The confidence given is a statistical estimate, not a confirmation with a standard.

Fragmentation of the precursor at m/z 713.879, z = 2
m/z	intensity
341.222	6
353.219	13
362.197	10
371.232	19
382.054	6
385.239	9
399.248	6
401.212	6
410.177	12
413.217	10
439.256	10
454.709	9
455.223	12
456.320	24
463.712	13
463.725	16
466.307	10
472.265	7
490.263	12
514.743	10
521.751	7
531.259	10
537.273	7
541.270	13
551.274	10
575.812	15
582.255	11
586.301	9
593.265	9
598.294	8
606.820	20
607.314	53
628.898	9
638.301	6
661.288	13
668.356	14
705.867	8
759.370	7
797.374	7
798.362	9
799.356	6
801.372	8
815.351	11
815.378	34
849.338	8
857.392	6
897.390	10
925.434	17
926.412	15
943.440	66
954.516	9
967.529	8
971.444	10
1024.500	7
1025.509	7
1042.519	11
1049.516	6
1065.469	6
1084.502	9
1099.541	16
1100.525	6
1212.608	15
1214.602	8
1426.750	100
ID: TILGVQGMHQTNK (confidence 0.80) / TIIGVQGMHQTNK (confidence 0.20)
Mass alone cannot separate the I and L versions.
Observed mass: 1425.743 Da
Marked peaks for the first candidate: y(3) at 362.197 | y(4) at 490.263 | y(7) at 815.378 | y(8) at 943.440 | y(9) at 1042.519 | y(9)++ at 521.751 | y(10) at 1099.541 | y(11) at 1212.608 | y(11)++ at 606.820 | b(4) at 385.239 | y(7)-H2O at 797.374 | y(7)-NH3 at 798.362 | y(8)-H2O at 925.434 | y(8)-NH3 at 926.412 | y(8)-NH3++ at 463.712 | y(9)-H2O at 1024.500 | y(10)-H2O++ at 541.270 | y(11)-NH3++ at 598.294 | b(5)-H2O at 466.307 | prec at 1426.750 | y(9)-H2O 13C at 1025.509

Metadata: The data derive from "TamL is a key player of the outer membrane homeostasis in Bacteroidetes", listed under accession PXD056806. Biological source: Flavobacterium johnsoniae. Conditions of this sample: medium: CYE medium. Enzyme: trypsin. Mass spectrometer used: timsTOF Pro.